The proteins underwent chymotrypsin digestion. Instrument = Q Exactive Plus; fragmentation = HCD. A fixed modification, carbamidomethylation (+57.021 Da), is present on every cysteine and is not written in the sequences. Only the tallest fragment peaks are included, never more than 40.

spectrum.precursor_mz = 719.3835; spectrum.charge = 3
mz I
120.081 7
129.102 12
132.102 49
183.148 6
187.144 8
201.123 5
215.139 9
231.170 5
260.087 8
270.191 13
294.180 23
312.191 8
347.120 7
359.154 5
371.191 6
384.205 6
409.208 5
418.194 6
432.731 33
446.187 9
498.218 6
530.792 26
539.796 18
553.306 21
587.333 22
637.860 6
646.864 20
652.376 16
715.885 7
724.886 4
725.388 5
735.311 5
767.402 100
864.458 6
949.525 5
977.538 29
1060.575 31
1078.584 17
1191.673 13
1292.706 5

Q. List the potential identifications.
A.
* RIPADVDPLTITSSLSSDGVL | almost certain

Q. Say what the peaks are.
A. 132.102 [y1] | 231.170 [y2] | 270.191 [b2] | 553.306 [b5] | 652.376 [b6] | 767.402 [b7] | 384.205 [b7^2+] | 864.458 [b8] | 432.731 [b8^2+] | 977.538 [b9] | 1078.584 [b10] | 539.796 [b10^2+] | 1191.673 [b11] | 1292.706 [b12] | 646.864 [b12^2+] | 1060.575 [b10-H2O] | 530.792 [b10-H2O^2+] | 587.333 [b11-H2O^2+] | 637.860 [b12-H2O^2+] | 724.886 [b14-H2O^2+] | 725.388 [b14-NH3^2+] | 187.144 [LT-CO internal] | 201.123 [SL internal] | 215.139 [LT internal] | 260.087 [SDG internal] | 294.180 [PLT-H2O internal] | 312.191 [PLT internal] | 347.120 [SSDG internal] | 359.154 [SDGV internal] | 498.218 [PADVD internal]